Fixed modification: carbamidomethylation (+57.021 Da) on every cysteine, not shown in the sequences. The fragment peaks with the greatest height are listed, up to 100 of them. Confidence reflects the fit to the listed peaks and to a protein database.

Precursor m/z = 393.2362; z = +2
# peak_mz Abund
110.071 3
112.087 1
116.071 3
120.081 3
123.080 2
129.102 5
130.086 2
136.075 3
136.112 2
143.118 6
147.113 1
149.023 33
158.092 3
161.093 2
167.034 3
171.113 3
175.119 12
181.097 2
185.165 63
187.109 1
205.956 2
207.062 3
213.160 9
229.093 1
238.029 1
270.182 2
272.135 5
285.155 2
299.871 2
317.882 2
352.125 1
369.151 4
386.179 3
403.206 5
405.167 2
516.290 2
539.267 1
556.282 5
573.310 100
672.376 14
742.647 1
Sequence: LVGINNR
How sure: 0.99
Chemical formula: C33H60N12O10
Precursor mass error: +2.9 ppm
Share of listed intensity explained: 73%
Bonds covered: 5 of 6
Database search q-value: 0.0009
Protein's organism: Synechococcus elongatus
Observed mass: 784.458 Da
Residues whose order the peaks leave open: none
Fragment assignments: [(175.119, "y(1)"), (403.206, "y(3)"), (516.290, "y(4)"), (573.310, "y(5)"), (672.376, "y(6)"), (213.160, "b(2)"), (270.182, "b(3)"), (158.092, "y(1)-17"), (272.135, "y(2)-17"), (386.179, "y(3)-17"), (556.282, "y(5)-17"), (185.165, "a(2)"), (143.118, "GI-28 internal"), (171.113, "GI internal"), (229.093, "NN internal"), (285.155, "GIN internal"), (112.087, "R-17 immonium")]

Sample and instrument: Sample species: Synechococcus elongatus PCC 7942 = FACHB-805. Experimental condition: strain: PCC 7942; material: cells; genotype: sucrose export strain (CscB-SPS); extract: streptavidin-enriched biotinylated proteins; comparison: ManS-APEX2 bait versus parent strain without fusion. Protease used: trypsin. The mass spectrometer was Q Exactive. Note that fragments of known charge are reported as if singly charged.